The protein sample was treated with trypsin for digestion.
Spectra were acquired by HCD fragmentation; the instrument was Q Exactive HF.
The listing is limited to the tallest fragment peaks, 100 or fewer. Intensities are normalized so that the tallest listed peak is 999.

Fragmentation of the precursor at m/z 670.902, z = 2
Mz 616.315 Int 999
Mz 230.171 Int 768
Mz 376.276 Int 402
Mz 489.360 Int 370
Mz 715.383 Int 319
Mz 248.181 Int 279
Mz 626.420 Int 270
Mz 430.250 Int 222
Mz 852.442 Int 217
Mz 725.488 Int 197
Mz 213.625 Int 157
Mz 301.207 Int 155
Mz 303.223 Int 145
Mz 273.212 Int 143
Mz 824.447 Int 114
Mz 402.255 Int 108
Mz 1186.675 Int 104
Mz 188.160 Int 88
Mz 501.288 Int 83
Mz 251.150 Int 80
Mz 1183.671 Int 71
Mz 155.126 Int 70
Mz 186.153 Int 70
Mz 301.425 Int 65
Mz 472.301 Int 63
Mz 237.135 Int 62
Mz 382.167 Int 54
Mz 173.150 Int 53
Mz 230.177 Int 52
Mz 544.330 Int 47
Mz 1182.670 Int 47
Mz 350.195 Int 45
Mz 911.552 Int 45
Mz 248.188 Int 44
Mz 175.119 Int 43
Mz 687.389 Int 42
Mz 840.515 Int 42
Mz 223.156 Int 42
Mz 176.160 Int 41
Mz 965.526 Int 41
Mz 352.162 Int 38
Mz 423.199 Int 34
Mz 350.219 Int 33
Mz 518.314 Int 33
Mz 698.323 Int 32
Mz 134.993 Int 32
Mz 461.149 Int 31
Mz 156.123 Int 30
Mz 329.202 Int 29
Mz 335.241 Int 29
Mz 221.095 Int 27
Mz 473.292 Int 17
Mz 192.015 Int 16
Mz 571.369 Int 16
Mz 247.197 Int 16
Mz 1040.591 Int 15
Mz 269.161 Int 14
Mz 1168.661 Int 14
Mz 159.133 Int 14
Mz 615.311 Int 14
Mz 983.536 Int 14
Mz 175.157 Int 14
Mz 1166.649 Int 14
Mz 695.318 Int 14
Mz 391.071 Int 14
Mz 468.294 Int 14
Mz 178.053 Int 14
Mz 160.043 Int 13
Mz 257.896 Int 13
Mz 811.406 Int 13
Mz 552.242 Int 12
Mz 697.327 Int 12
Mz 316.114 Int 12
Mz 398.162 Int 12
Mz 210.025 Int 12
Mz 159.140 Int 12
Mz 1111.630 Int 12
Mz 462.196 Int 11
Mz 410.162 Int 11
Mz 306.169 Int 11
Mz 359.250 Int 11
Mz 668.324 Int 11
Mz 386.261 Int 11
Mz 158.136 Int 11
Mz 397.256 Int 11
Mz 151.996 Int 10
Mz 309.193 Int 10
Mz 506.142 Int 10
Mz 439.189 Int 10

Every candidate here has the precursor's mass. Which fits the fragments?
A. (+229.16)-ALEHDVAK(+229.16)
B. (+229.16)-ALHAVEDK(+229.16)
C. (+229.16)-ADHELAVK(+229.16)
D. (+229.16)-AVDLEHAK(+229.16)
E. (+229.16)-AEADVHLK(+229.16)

Answer E: (+229.16)-AEADVHLK(+229.16). Ion types: b and y; matched: 4 for A, 4 for B, 4 for C, 4 for D and 14 for E.

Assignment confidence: secure, 99%
What each peak is:
mz,ion
223.156,int. HL-CO
230.171,tag ion
237.135,int. VH
251.150,int. HL
273.212,a1
301.207,b1
316.114,int. EAD
350.219,int. VHL
352.162,int. DVH
359.250,y1-NH3
376.276,y1
402.255,a2
423.199,int. ADVH
430.250,b2
473.292,a3
489.360,y2
501.288,b3
616.315,b4
626.420,y3
687.389,a5
715.383,b5
725.488,y4
824.447,a6
840.515,y5
852.442,b6
911.552,y6
965.526,b7
1040.591,y7